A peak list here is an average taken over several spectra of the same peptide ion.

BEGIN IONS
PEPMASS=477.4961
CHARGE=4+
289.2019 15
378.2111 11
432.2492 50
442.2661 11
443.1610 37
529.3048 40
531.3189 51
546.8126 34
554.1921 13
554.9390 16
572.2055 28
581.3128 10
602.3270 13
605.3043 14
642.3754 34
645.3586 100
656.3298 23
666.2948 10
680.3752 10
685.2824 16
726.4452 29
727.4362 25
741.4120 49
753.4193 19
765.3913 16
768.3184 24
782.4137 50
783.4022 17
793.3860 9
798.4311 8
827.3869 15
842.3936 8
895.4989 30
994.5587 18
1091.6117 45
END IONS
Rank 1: MISSMHEPVLHNVSIGR [99%]
Mods: none; Chemical formula: C81H135N25O24S2; Stretches of unproven order: M1-I2, S3-E7, S14-R17
Fragment annotation: 432.2492 (y4), 443.1610 (internal SSMH), 531.3189 (y5), 554.9390 (y15³⁺), 602.3270 (y11-NH3²⁺), 645.3586 (y6), 765.3913 (y7-NH3), 782.4137 (y7), 895.4989 (y8), 994.5587 (y9), 1091.6117 (y10)

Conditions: The material is from Zea mays. The data were collected using CID fragmentation.